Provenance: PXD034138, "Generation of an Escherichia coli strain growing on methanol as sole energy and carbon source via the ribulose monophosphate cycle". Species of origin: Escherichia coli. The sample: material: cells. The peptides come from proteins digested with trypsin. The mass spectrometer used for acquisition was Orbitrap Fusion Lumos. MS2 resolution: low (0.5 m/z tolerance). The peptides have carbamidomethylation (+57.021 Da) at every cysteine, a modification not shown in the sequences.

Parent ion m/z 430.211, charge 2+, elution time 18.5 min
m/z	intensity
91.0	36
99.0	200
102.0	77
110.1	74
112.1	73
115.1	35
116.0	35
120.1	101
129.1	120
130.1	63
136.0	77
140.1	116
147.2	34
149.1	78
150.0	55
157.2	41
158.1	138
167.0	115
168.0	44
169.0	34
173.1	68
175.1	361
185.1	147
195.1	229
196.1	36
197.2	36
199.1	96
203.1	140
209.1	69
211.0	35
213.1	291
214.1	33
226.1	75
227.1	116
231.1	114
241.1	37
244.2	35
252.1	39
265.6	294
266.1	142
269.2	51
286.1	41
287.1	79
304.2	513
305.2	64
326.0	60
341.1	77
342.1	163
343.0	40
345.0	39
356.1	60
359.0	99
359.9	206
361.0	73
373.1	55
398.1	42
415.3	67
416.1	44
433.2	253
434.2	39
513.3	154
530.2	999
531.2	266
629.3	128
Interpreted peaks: {"y1": 175.1, "y2": 304.2, "y3": 433.2, "y4": 530.2, "y4 2+": 265.6, "y5": 629.3, "b2": 231.1, "y1-NH3": 158.1, "y2-NH3": 287.1, "y3-H2O": 415.3, "y4-NH3": 513.3, "b2-H2O": 213.1, "a1": 102.0, "a2": 203.1, "y3 13C": 434.2, "y4 13C": 531.2}
Matches:
* ETVPEER	99%
Bond coverage: 5 of 6
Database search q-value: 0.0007
Source protein: Acyl-CoA thioesterase 2 (tesB, P0AGG3)
Position in protein: 49-55
Species: Escherichia coli
Observed mass: 858.407 Da